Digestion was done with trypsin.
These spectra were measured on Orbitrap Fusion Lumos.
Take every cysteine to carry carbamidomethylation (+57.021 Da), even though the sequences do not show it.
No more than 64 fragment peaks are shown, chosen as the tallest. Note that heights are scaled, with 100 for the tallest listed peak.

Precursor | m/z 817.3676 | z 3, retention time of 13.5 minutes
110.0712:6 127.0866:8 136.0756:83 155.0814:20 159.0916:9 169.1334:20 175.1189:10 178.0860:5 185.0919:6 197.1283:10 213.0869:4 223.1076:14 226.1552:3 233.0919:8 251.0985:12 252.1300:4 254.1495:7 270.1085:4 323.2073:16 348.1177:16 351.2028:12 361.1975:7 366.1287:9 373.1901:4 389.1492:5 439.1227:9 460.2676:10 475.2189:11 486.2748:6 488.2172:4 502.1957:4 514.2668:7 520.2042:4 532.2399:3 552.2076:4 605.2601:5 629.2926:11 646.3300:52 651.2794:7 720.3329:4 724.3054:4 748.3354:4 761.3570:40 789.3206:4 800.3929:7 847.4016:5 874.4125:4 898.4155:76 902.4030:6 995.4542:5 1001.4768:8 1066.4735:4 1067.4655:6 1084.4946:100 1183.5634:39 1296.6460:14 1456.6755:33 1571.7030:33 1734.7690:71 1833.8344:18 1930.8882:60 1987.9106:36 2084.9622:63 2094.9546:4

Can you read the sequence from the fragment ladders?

The precursor sits at m/z 817.3676 with charge 3+, so the neutral mass is 2449.081 Da.

y ladder from the C-terminus, baseline water + proton = 19.018:
y1 175.1189: +156.1011 = R
y2 361.1975: +186.0786 = W
y3 460.2676: +99.0701 = V
y 646.3300: +186.0624 = a mass that would fit W, or A + D, or E + G
y 761.3570: +115.0270 = D
y 898.4155: +137.0585 = H
y 1084.4946: +186.0791 = W
y 1183.5634: +99.0688 = V
y 1296.6460: +113.0826 = L/I
y 1456.6755: +160.0295 = C(+57.02)
y 1571.7030: +115.0275 = D
y 1734.7690: +163.0660 = Y
y 1833.8344: +99.0654 = V
y 1930.8882: +97.0538 = P
y 1987.9106: +57.0224 = G
y 2084.9622: +97.0516 = P
Delta (MH+ - last y): 365.13 = a gap, not read here

b ions: N-terminus first, starting mass one proton (1.007):
b 366.1287: +365.1214 = a gap, not read here
b 520.2042: +154.0755 = a mass that would fit G + P

Reading, N- to C-terminus: [365.1214 Da]PGPVYDCLVWHD[186.0624 Da]VWR (unresolved stretches are given as masses). Read L as L or I.

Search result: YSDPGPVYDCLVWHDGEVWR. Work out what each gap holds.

The gap of 365.1214 is YSD, calculated 365.122.
The gap of 186.0624 is GE, calculated 186.064.
Whole peptide: calculated 2449.080 Da, measured 2449.081.

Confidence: 99%
Identified fragments:
- immonium H, 110.0712
- internal-PG-CO, 127.0866
- immonium Y, 136.0756
- internal-PG, 155.0814
- immonium W, 159.0916
- internal-PV-CO, 169.1334
- y(1), 175.1189
- internal-DP-CO, 185.0919
- internal-PV, 197.1283
- internal-DP, 213.0869
- a(2), 223.1076
- b(2)-H2O, 233.0919
- internal-GPV, 254.1495
- internal-DPG, 270.1085
- b(3)-H2O, 348.1177
- internal-PGPV, 351.2028
- y(2), 361.1975
- b(3), 366.1287
- internal-CLV, 373.1901
- internal-DCL, 389.1492
- y(3), 460.2676
- internal-PVYD, 475.2189
- internal-DCLV, 488.2172
- b(5)-H2O, 502.1957
- internal-PGPVY, 514.2668
- b(5), 520.2042
- internal-YDCL, 552.2076
- internal-PGPVYD, 629.2926
- y(5), 646.3300
- y(11)-NH3 2+, 720.3329
- internal-PVYDCL, 748.3354
- y(6), 761.3570
- y(7), 898.4155
- y(8)-NH3, 1067.4655
- y(8), 1084.4946
- y(9), 1183.5634
- y(10), 1296.6460
- y(11), 1456.6755
- y(12), 1571.7030
- y(13), 1734.7690
- y(14), 1833.8344
- y(15), 1930.8882
- y(16), 1987.9106
- y(17), 2084.9622